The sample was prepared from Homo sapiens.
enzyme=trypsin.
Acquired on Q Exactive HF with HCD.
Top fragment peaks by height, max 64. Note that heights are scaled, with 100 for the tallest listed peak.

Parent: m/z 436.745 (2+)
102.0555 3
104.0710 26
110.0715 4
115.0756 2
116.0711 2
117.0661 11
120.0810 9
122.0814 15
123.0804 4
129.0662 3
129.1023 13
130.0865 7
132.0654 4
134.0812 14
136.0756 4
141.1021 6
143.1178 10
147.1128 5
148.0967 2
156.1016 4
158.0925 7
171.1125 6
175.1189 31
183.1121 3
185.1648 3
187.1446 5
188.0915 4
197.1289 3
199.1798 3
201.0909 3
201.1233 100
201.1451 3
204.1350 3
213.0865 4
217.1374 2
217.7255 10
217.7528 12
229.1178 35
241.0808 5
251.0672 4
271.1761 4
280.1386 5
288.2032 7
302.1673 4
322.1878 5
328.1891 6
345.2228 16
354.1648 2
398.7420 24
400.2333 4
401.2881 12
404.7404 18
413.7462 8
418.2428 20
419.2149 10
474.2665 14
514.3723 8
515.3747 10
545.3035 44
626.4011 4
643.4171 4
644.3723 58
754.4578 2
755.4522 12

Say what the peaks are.
ion	m/z
y1+ +R	175.1189
y2+ +L	288.2032
y3+ +G	345.2228
y4+ +E	474.2665
y5+ +A	545.3035
y6+ +V	644.3723
b2+ +DI	229.1178
b3+ +V	328.1891
y1-NH3+	158.0925
y2-NH3+	271.1761
a2+	201.1233
internal VA-CO	143.1178
internal VA	171.1125
imm E	102.0555

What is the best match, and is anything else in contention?
DIVAEGLR (prob. 0.99)

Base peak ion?
Ion a2+ is the peak at m/z 201.1233: the first 2 residues (DI), charge 1+, minus CO.

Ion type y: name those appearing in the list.
y1, y2, y3, y4, y5 and y6.